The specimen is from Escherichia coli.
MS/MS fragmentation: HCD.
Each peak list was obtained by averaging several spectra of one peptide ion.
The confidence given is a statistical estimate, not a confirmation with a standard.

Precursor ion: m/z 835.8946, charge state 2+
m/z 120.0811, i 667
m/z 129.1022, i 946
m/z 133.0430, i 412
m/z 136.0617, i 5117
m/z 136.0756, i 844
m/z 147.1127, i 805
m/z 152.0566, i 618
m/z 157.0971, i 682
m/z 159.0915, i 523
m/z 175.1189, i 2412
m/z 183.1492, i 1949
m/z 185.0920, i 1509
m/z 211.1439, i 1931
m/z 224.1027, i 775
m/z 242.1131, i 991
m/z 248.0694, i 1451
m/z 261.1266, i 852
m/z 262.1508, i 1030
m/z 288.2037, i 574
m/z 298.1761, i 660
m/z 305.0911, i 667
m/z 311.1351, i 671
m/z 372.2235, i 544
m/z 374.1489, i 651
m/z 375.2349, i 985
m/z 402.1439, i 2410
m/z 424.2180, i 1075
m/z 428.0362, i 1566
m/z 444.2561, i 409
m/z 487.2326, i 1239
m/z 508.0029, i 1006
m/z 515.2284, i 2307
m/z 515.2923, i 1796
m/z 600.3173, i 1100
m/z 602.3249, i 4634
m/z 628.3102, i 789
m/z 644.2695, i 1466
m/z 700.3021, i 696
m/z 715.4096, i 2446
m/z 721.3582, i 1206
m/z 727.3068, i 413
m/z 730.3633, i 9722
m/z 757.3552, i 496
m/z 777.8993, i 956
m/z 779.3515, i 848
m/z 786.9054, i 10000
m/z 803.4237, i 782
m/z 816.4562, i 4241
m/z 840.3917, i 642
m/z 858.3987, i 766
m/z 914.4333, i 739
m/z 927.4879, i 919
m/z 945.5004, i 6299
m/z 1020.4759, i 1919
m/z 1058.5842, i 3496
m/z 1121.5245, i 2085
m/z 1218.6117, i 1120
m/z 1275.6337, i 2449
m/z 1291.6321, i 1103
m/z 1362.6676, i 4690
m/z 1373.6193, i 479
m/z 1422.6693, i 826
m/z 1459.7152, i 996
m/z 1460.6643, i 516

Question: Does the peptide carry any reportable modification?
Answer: Yes, list carbamidomethylation on C5 and phosphorylation on S12.

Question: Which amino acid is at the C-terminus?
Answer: Arginine (R)

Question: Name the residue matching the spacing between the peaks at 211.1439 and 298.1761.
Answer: Taking the difference yields 87.0322, in agreement with serine (S), residue mass 87.0320.

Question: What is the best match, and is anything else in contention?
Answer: IPSGC[Carbamidomethyl]IETLSAS[Phospho]LSR - 0.95

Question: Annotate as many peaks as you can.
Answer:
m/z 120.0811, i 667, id none
m/z 129.1022, i 946, id none
m/z 133.0430, i 412, id C(cam) immonium
m/z 136.0617, i 5117, id none
m/z 136.0756, i 844, id none
m/z 147.1127, i 805, id none
m/z 152.0566, i 618, id none
m/z 157.0971, i 682, id internal PS-CO
m/z 159.0915, i 523, id none
m/z 175.1189, i 2412, id y1
m/z 183.1492, i 1949, id a2
m/z 185.0920, i 1509, id internal PS
m/z 211.1439, i 1931, id b2
m/z 224.1027, i 775, id internal PSG-H2O
m/z 242.1131, i 991, id internal PSG
m/z 248.0694, i 1451, id none
m/z 261.1266, i 852, id none
m/z 262.1508, i 1030, id y2
m/z 288.2037, i 574, id none
m/z 298.1761, i 660, id b3
m/z 305.0911, i 667, id internal SGC[Carbamidomethyl]
m/z 311.1351, i 671, id none
m/z 372.2235, i 544, id none
m/z 374.1489, i 651, id none
m/z 375.2349, i 985, id y3
m/z 402.1439, i 2410, id internal PSGC[Carbamidomethyl]
m/z 424.2180, i 1075, id none
m/z 428.0362, i 1566, id none
m/z 444.2561, i 409, id y4-H3PO4
m/z 487.2326, i 1239, id a5
m/z 508.0029, i 1006, id none
m/z 515.2284, i 2307, id b5
m/z 515.2923, i 1796, id y5-H3PO4
m/z 600.3173, i 1100, id a6
m/z 602.3249, i 4634, id y6-H3PO4
m/z 628.3102, i 789, id b6
m/z 644.2695, i 1466, id internal PSGC[Carbamidomethyl]IE
m/z 700.3021, i 696, id y6
m/z 715.4096, i 2446, id y7-H3PO4
m/z 721.3582, i 1206, id none
m/z 727.3068, i 413, id none
m/z 730.3633, i 9722, id y14-H3PO4++
m/z 757.3552, i 496, id b7
m/z 777.8993, i 956, id none
m/z 779.3515, i 848, id y14++
m/z 786.9054, i 10000, id parent-H3PO4++
m/z 803.4237, i 782, id none
m/z 816.4562, i 4241, id y8-H3PO4
m/z 840.3917, i 642, id b8-H2O
m/z 858.3987, i 766, id b8
m/z 914.4333, i 739, id y8
m/z 927.4879, i 919, id none
m/z 945.5004, i 6299, id y9-H3PO4
m/z 1020.4759, i 1919, id none
m/z 1058.5842, i 3496, id y10-H3PO4
m/z 1121.5245, i 2085, id none
m/z 1218.6117, i 1120, id y11-H3PO4
m/z 1275.6337, i 2449, id y12-H3PO4
m/z 1291.6321, i 1103, id none
m/z 1362.6676, i 4690, id y13-H3PO4
m/z 1373.6193, i 479, id y12
m/z 1422.6693, i 826, id none
m/z 1459.7152, i 996, id y14-H3PO4
m/z 1460.6643, i 516, id none

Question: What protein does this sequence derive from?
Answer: Uncharacterized HTH-type transcriptional regulator YdcI (ydcI, P77171), residues 226 to 240.

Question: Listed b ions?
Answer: b2, b3, b5, b6, b7 and b8.

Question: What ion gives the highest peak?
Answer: That peak, m/z 786.9054, is parent-H3PO4++: the whole peptide after loss of phosphoric acid.

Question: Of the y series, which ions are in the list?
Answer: y1, y2, y3, y6, y8, y12 and y14.